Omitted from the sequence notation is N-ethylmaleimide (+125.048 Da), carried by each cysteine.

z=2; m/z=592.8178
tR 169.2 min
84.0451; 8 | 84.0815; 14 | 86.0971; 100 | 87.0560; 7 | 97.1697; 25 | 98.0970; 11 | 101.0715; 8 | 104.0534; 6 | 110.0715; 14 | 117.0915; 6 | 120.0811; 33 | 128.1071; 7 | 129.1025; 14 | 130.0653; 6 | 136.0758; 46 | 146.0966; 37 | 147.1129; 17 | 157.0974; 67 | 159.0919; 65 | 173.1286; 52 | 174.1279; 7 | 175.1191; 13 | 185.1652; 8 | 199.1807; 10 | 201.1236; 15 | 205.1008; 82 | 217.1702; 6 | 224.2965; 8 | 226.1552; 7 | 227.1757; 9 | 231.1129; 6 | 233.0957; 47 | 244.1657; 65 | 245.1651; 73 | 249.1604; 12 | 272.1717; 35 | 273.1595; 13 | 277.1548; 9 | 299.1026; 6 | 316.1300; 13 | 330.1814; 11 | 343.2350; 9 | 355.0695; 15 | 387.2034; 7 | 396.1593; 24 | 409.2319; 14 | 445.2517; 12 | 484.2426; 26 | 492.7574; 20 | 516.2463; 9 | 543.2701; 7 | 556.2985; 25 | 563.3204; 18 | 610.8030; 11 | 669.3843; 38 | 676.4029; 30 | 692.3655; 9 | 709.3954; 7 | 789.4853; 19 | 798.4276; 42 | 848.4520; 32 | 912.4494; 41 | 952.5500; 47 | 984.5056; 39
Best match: SLWELFHPR - highly likely, 90%
Calculated monoisotopic mass: 1183.6138 Da | Precursor error: +6.1 ppm | Explained intensity: 37% | Cleavages seen: 7 of 8 | From protein: Ubiquitin carboxyl-terminal hydrolase puf (puf, Q9VC56) | Residues the ladder does not order: S1-L2
Peak annotations: immonium E-H2O (84.0451) | immonium L/I (86.0971) | immonium H (110.0715) | immonium F (120.0811) | immonium W (159.0919) | a2 (173.1286) | y1 (175.1191) | b2 (201.1236) | y2 (272.1717) | b3 (387.2034) | y3 (409.2319) | y7-NH3^2 (484.2426) | y7^2 (492.7574) | b4 (516.2463) | y4 (556.2985) | y5 (669.3843) | y6 (798.4276) | y7 (984.5056)

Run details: This one is from Drosophila melanogaster. Conditions of this sample: strain: S2R+; material: cells; genotype: control knockdown (lacZ dsRNA). Cleaved with trypsin. Precursors were fragmented using HCD; instrument: Q Exactive Plus.